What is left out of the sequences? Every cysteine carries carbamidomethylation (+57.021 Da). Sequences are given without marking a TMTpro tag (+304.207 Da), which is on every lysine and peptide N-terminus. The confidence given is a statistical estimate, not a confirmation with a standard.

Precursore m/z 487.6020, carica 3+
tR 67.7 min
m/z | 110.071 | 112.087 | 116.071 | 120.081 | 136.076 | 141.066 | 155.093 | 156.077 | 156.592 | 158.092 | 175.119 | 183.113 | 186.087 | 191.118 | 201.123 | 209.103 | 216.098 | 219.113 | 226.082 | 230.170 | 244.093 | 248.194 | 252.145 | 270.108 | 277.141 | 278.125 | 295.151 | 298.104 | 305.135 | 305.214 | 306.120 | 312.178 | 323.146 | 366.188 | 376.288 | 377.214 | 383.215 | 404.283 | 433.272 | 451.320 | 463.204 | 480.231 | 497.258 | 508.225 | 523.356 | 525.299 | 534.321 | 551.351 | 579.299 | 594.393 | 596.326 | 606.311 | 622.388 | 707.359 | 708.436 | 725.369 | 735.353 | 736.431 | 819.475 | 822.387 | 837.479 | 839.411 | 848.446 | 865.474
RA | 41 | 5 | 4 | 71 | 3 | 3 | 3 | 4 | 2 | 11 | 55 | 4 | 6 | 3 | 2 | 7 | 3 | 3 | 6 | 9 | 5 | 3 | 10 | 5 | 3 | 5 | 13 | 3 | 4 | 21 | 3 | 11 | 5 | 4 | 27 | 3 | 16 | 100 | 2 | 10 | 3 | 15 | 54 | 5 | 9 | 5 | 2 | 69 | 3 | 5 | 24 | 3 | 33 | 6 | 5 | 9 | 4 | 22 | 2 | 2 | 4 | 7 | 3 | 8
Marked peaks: 175.119 is y1, 312.178 is y2, 156.592 is y2²⁺, 383.215 is y3, 497.258 is y4, 596.326 is y5, 725.369 is y6, 839.411 is y7, 404.283 is b1, 551.351 is b2, 622.388 is b3, 736.431 is b4, 865.474 is b5, 158.092 is y1-NH3, 295.151 is y2-NH3, 366.188 is y3-NH3, 480.231 is y4-NH3, 579.299 is y5-NH3, 707.359 is y6-H2O, 822.387 is y7-NH3, 848.446 is b5-NH3, 376.288 is a1, 523.356 is a2, 594.393 is a3, 708.436 is a4, 837.479 is a5, 186.087 is internal AN, 191.118 is internal FA-CO, 209.103 is internal AH, 216.098 is internal NE-CO, 219.113 is internal FA, 226.082 is internal NE-H2O, 244.093 is internal NE, 323.146 is internal NAH, 110.071 is imm H, 112.087 is imm R-NH3, 120.081 is imm F, 305.214 is whole tag
Candidate: VFANEVNAHR
ID confidence: firm, 99%
Alternatives: none
Calculated monoisotopic mass: 1459.7857 Da
Error: -1.0 ppm
Cleavages seen: 9 of 9
Protein: Microtubule-actin cross-linking factor 1, isoforms 6/7 (MACF1, O94854)
Location: 2614-2623
Neutral mass: 1459.784 Da
Residues the ladder does not order: none

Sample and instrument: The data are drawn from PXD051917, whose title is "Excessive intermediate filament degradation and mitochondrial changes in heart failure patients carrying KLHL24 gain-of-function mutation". The sample under study is from Homo sapiens. Proteins were cut into peptides with trypsin. MS2 spectra: HCD, acquired on Orbitrap Exploris 480.